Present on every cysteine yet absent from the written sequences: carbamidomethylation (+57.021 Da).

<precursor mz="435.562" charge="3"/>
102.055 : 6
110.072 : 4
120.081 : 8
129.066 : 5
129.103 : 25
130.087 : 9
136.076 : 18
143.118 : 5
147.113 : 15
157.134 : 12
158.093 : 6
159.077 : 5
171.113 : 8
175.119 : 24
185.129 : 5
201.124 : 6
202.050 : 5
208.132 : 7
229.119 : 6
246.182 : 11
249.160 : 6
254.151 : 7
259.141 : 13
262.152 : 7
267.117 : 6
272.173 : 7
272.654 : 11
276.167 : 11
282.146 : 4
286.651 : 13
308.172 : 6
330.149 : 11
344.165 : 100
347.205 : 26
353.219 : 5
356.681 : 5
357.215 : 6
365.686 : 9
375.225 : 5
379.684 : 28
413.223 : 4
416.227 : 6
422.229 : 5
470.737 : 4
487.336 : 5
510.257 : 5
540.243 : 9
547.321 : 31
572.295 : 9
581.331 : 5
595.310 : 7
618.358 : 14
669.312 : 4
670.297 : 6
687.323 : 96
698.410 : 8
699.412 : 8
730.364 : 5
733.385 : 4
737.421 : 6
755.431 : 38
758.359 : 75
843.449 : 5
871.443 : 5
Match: unidentified

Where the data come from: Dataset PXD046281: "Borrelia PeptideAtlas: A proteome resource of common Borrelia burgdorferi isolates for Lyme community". Sample species: Borreliella burgdorferi. Sample details: run type: fraction series; strain: B31-5A4; extract: total proteome, high pH reversed-phase fractionation; fraction: fraction 14.